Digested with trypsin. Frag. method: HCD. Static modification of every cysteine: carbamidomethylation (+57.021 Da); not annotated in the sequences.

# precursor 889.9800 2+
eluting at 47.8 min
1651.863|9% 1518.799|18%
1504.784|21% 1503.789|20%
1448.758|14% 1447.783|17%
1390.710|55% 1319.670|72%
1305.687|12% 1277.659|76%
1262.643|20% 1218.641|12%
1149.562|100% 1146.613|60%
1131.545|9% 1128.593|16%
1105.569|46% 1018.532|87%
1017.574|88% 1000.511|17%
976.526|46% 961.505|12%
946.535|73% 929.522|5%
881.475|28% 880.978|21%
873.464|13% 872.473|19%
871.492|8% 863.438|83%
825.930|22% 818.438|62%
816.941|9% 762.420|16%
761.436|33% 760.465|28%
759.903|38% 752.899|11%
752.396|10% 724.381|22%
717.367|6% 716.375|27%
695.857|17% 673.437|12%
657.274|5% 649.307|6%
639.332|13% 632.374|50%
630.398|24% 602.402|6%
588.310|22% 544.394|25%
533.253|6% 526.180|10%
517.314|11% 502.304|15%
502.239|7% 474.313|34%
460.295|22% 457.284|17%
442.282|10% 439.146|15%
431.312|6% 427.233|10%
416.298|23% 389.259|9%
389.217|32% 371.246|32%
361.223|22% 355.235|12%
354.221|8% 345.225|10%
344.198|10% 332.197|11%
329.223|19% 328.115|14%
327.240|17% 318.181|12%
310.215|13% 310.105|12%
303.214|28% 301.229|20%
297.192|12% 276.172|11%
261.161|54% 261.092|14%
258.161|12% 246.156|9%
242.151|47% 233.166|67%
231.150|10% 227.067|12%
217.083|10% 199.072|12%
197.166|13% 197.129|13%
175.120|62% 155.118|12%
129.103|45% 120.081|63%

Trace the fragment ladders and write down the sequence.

Precursor m/z 889.9800, charge 2+, neutral mass 1777.945 Da.

Reading the y ions from the C-terminus, with water plus a proton (19.018) as the start:
y2 303.214: +284.196 = perhaps K + R (order unknown)
y3 431.312: +128.098 = K
y4 544.394: +113.082 = L/I
y5 673.437: +129.043 = E
y6 760.465: +87.028 = S
y ion 946.535: +186.070 = perhaps W, or A + D, or E + G (order unknown)
y ion 1017.574: +71.039 = A
y ion 1146.613: +129.039 = E
y ion 1277.659: +131.046 = M
y ion 1518.799: +241.140 = perhaps L/I + Q (order unknown)
MH+ exceeds the last y ion by 260.15, corresponding to perhaps F + L/I (order unknown)

b ladder as read from the N-terminus, with a proton (1.007) as the base:
b2 261.161: +260.154 = perhaps F + L/I (order unknown)
b3 332.197: +71.036 = A
b4 389.217: +57.020 = G
b5 502.304: +113.087 = L/I

Partial sequence: <gap 260.154>AGLMEA<gap 186.070>SELK<gap 284.196>. L is written for L/I.

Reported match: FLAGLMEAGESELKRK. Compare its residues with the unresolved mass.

260.154: FL, 260.152 by calculation
186.070: GE, 186.064 by calculation
284.196: RK, 284.196 by calculation
The peptide's calculated mass is 1777.940 Da.

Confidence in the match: 99%
Peak assignments: F immonium 120.081; y(1)-H2O 129.103; a(2) 233.166; internal-LAG 242.151; b(2) 261.161; y(2) 303.214; b(3) 332.197; internal-LAGL 355.235; a(4) 361.223; b(4) 389.217; y(3) 431.312; b(5) 502.304; y(4) 544.394; y(11)²⁺ 639.332; y(5) 673.437; y(13)²⁺ 724.381; y(14)²⁺ 759.903; y(6) 760.465; y(7)-H2O 871.492; precursor-H2O²⁺ 880.978; precursor-NH3²⁺ 881.475; y(8) 946.535; y(9) 1017.574; y(10)-H2O 1128.593; y(10) 1146.613; y(11) 1277.659; y(14) 1518.799